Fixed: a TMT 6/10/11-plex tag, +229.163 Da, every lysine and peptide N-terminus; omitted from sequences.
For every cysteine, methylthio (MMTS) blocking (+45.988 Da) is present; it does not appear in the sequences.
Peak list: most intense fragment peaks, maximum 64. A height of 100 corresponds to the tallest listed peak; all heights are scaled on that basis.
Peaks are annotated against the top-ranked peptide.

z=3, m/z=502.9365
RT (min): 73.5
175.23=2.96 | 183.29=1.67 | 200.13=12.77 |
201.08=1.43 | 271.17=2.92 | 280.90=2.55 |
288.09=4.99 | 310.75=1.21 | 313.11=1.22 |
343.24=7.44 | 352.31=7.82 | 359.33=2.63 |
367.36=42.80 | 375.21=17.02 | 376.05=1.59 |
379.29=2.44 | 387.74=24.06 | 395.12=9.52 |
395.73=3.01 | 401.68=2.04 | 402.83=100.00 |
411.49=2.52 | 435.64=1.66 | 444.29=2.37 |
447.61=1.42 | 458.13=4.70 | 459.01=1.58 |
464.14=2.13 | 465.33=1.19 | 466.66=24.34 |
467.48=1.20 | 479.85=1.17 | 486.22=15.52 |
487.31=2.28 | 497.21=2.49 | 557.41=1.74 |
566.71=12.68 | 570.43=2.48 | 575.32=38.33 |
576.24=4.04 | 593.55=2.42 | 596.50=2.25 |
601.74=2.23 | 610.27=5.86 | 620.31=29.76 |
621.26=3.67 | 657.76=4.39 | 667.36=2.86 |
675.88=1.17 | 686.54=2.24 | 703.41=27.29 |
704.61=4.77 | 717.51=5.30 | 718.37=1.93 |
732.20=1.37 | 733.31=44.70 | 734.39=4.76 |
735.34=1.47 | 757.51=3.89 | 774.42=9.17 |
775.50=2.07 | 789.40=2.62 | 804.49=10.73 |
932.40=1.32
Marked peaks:
y1 175.23
y2-NH3 271.17
y6++ 352.31
b5++ 367.36
y3 375.21
y3 iso1 376.05
y7++ 387.74
b6++ 402.83
y8++ 444.29
b7++ 466.66
y4-H2O 486.22
b9++ 566.71
y5 575.32
y5 iso1 576.24
b10++ 610.27
b4 620.31
b4 iso1 621.26
y6 703.41
b5 733.31
b5 iso1 734.39
y7 774.42
y7 iso1 775.50
b6 804.49
Candidates, best first: {"GLCAIAQAESLR": "firm"}
Modified residues: only the fixed ones | Chemical formula: C60[13C]4H112N17[15N]O19S2 | Calculated monoisotopic mass: 1505.7897 Da | Intensity explained: 78% | Cleavages seen: 7 of 11 | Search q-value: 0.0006 | Measured neutral mass: 1505.788 Da

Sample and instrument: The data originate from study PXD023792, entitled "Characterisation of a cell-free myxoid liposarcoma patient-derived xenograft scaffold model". Species: Homo sapiens. Sample conditions: material: decellularised tumour scaffold; clinical group: myxoid liposarcoma. Digest: trypsin. Instrument: Orbitrap Fusion (fragmentation by CID). Fragment m/z values are accurate only to about 0.5.